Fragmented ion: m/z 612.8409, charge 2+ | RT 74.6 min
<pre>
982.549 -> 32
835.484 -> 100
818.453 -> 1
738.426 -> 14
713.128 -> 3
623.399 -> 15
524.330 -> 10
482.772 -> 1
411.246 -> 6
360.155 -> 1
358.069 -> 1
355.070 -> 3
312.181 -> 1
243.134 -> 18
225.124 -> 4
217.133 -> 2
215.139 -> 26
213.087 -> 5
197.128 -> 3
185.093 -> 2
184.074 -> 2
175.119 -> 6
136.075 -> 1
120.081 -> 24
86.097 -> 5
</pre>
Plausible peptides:
* EIFPDVLVHR (very high)
PTMs: none
Theoretical neutral mass: 1223.6663 Da
Precursor error: +0.8 ppm
Intensity explained: 94%
Cleavages seen: 8 of 9
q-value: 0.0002
Protein match: E3 ubiquitin-protein ligase HERC2 (HERC2, O95714)
Protein positions: 2823-2832
Taxon: Homo sapiens
Neutral mass: 1223.667 Da
Stretches of unproven order: E1-I2
Labelled peaks: 175.119 [y1], 312.181 [y2], 411.246 [y3], 524.330 [y4], 623.399 [y5], 738.426 [y6], 835.484 [y7], 982.549 [y8], 243.134 [b2], 818.453 [y7-NH3], 482.772 [y8-H2O^2+], 225.124 [b2-H2O], 215.139 [a2], 185.093 [internal-PD-CO], 213.087 [internal-PD], 360.155 [internal-FPD], 86.097 [imm(L/I)], 120.081 [imm(F)]

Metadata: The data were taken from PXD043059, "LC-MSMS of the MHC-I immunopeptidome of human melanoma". Organism(s): Homo sapiens. Conditions of this sample: extract: MHC class I immunoprecipitated peptides. Which protease was used? None; the peptides were measured undigested. Acquisition was done on orbitrap.